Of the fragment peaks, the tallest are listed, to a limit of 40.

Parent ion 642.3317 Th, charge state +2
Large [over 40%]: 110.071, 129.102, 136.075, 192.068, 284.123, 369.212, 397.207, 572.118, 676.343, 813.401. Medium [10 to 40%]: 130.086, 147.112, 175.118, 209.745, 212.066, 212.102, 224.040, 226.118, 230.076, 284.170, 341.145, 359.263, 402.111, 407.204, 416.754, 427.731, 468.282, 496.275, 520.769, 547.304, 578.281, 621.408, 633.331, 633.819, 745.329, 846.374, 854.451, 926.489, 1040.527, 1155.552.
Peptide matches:
- KDNLHEMLQR: near certain, 99%
Mods: none
Error: +2.8 ppm
Bonds covered: 7 of 9
Measured neutral mass: 1282.649 Da
Fragment assignments: imm. H 110.071; y(1) 175.118; b(2)-H2O 226.118; b(3)-NH3 341.145; y(6)++ 407.204; y(8)++ 520.769; y(4) 547.304; y(9)++ 578.281; parent-NH3++ 633.819; y(5) 676.343; y(6) 813.401; y(7) 926.489; y(8) 1040.527; y(9) 1155.552

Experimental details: Enzyme: trypsin. MS/MS acquired on Q Exactive HF.